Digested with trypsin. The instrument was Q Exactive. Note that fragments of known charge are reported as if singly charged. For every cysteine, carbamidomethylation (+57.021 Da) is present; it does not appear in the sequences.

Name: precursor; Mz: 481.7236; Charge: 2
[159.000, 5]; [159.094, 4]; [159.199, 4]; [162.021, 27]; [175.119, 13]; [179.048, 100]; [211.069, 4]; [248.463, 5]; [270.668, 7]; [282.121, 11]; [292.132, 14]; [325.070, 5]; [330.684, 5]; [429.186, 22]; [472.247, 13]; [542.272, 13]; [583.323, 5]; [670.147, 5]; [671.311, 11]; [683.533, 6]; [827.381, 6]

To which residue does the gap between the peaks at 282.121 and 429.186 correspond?
Subtraction gives 147.065, which matches the residue mass of phenylalanine (F) (147.068).

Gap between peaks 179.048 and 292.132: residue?
For a gap of 113.084, the match is leucine or isoleucine (L/I), with residue mass 113.084.

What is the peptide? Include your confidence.
GSHFIELC
Probability correct: 99%

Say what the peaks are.
  179.05 y1
  282.12 b3
  292.13 y2
  429.19 b4
  542.27 b5
  671.31 b6

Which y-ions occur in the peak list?
y1 and y2.

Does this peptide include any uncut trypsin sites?
Missed sites: 0.